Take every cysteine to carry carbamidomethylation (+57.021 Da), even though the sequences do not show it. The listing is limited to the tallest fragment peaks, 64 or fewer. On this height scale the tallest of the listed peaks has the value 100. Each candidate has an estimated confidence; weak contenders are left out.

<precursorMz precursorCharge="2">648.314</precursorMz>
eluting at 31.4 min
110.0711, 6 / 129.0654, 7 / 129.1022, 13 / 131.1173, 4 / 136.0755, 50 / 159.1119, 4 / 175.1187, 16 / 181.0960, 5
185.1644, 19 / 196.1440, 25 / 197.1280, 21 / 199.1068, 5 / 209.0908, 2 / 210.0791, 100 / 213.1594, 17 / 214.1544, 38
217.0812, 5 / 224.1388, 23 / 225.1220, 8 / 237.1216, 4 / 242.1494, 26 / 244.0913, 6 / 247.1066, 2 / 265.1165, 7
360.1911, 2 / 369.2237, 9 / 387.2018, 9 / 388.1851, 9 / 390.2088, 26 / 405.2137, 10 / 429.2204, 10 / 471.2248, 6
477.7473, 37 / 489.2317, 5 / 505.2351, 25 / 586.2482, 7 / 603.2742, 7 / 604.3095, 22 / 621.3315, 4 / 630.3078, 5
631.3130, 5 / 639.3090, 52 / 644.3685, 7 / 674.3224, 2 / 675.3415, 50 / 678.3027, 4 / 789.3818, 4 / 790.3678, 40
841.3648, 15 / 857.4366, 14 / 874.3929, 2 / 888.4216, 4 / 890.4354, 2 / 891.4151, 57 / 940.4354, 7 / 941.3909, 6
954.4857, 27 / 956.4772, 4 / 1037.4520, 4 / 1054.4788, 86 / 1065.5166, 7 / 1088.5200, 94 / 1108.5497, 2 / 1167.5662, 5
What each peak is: y1 +R at 175.1187 | y3 +NT at 390.2088 | y4 +N(+0.98) at 505.2351 | y5 +V at 604.3095 | y6 +A at 675.3415 | y7 +D at 790.3678 | y8 +T at 891.4151 | y9 +Y at 1054.4788 | y10 +L at 1167.5662 | b2 +QL at 242.1494 | b3 +Y at 405.2137 | y8-17 at 874.3929 | y9-17 at 1037.4520 | b2-18 at 224.1388 | b2-17 at 225.1220 | b3-18 at 387.2018 | b3-17 at 388.1851 | b4-17 at 489.2317 | b5-18 at 603.2742 | a2 at 214.1544 | parent-18(2+) at 639.3090 | int(TD) at 217.0812 | int(YT-28) at 237.1216 | int(YT-18) at 247.1066 | int(YT) at 265.1165 | imm Y at 136.0755
Call: QLYTDAVN(+0.98)NTR, probability 0.99
Modifications: deamidation on N8 | Elemental formula: C54H86N16O21 | Monoisotopic mass: 1294.6153 Da | Share of listed intensity explained: 53% | Species: Homo sapiens | Measured neutral mass: 1294.613 Da | Residues the ladder does not order: N9-T10

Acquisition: Taxon: Homo sapiens. Fragmentation mode: HCD.